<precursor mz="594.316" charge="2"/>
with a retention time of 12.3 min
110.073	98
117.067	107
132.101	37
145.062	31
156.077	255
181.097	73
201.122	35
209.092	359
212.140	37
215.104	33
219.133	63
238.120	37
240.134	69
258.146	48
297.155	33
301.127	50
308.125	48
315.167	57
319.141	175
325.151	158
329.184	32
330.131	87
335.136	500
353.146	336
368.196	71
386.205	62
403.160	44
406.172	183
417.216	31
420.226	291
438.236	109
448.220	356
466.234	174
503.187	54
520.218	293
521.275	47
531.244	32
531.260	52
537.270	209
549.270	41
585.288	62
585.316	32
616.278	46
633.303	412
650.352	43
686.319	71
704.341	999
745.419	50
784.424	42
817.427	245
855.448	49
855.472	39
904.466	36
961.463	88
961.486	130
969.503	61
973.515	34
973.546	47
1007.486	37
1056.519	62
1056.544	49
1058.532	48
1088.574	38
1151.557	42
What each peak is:
ion	m/z
y1+ +I	132.101
y2+ +S	219.133
y9+	745.419
y11+ +DL	973.546
y12+ +D	1088.574
b2+ +VD	215.104
b3+ +D	330.131
b8+	784.424
b9+ +A	855.448
b11+ +GG	969.503
b12+ +S	1056.544
y2-H2O+	201.122
y3-H2O+	258.146
y4-H2O+	315.167
y5-H2O+	386.205
precursor-H2O++	585.316
Top candidate: VDDLKGGVAGGSI
Chance of being right: 90%
PTMs: none | Molecular formula: C50H86N14O19 | Backbone bonds with an ion: 8 of 12 | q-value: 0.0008

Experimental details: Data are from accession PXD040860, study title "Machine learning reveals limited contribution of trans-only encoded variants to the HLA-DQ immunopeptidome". Sample: Homo sapiens. The sample: run type: fraction series; strain: IHW09090; material: HLA-homozygous B lymphoblastoid cells; medium: RPMI with 15% fetal bovine serum and sodium pyruvate; extract: HLA-DQ-bound peptides (SPVL3 antibody affinity eluate); fraction: RP-HPLC fraction 18. Digestion: none; peptides measured without protease treatment. The instrument used was TripleTOF 5600.